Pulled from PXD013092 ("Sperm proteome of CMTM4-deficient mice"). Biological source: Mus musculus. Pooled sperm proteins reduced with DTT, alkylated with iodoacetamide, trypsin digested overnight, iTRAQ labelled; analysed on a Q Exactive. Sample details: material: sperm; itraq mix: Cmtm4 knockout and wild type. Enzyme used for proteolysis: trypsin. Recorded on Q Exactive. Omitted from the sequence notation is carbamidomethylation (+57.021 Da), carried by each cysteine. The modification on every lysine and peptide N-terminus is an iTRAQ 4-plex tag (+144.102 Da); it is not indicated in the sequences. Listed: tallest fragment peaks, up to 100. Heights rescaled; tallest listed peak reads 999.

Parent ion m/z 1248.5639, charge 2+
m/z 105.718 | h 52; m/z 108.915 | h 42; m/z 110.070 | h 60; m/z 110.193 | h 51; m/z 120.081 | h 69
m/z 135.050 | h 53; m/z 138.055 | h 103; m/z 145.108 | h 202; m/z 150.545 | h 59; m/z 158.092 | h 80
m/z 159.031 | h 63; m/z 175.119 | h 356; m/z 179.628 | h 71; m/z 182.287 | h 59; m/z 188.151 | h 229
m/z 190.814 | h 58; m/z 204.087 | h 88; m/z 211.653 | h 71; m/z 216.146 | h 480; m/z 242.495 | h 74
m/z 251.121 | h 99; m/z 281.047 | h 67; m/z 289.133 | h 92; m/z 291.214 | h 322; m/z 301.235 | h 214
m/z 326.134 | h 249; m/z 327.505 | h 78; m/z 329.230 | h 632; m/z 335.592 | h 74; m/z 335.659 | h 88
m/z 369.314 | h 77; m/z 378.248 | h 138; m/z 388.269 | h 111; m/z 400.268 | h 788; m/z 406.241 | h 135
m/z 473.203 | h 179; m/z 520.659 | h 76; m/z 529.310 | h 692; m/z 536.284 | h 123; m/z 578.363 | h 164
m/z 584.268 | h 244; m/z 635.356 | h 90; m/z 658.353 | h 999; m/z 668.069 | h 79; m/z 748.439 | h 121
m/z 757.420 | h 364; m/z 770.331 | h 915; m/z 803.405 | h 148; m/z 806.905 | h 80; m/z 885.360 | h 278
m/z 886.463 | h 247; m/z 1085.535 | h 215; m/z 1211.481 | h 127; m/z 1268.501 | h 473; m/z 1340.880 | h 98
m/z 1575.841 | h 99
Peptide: ALAEEVEVQDGPNDDGEMFMR 0.99
Modified residues: only the fixed ones
Molecular formula: C101[13C]3H162N27[15N]O39S2
Monoisotopic mass: 2495.1066 Da
Mass error: +2.6 ppm
Share of listed intensity explained: 66%
Protein: Cytochrome c1, heme protein, mitochondrial (Cyc1, Q9D0M3)
Location: 147-167
Species: Mus musculus
Neutral mass: 2495.113 Da
Residues whose order the peaks leave open: V8-D10, P12-D14, G16-E17, M18-M20
What each peak is:
mz,ion
658.353,b5
770.331,y6
400.268,b3
529.310,b4
329.230,b2
216.146,b1
1268.501,y11
757.420,b6
175.119,y1
885.360,y7
886.463,b7
584.268,y4
188.151,a1
301.235,a2
145.108,tag ion
1211.481,y10
289.133,y2-NH3
158.092,y1-NH3
120.081,Imm-F